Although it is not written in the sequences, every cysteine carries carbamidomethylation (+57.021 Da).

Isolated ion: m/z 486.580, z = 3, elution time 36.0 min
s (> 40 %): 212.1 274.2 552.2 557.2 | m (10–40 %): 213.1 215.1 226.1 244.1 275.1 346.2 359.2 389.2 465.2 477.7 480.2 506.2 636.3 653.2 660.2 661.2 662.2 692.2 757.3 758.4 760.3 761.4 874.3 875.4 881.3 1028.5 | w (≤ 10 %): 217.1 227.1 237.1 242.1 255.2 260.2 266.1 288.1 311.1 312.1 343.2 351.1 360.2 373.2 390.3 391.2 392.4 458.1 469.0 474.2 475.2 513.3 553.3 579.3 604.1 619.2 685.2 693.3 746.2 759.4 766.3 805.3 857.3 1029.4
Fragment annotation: 274.2 [y2 +VR]; 389.2 [y3 +D]; 552.2 [y4 +Y]; 653.2 [y5 +T]; 766.3 [y6 +L]; 881.3 [y7 +D]; 1028.5 [y8 +F]; 579.3 [y9++ +K]; 692.2 [b6]; 805.3 [b7 +L]; 636.3 [y10++ or y5-NH3]; 390.3 [y3 M+1]; 553.3 [y4 M+1]; 693.3 [b6 M+1]; 1029.4 [y8 M+1]
ID: SVDKFDLTYDVR (0.99)
Molecular formula: C65H100N16O22
Monoisotopic mass: 1456.7198 Da
Share of listed intensity explained: 32%
Protein: RNA polymerase sigma-F factor (sigF, P07860)
Neutral mass: 1456.718 Da

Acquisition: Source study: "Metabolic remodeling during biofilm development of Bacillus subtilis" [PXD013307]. Sampled organism(s): Bacillus subtilis subsp. subtilis NCIB 3610 = ATCC 6051 = DSM 10. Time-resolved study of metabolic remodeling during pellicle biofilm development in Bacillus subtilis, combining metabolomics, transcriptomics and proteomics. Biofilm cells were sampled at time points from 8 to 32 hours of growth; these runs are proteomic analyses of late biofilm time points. The sample: strain: NCIB 3610; material: pellicle biofilm cells; time: 28 h. The protease used was trypsin. Fragmentation = HCD. Fragment masses are of low resolution, good to about 0.5 m/z.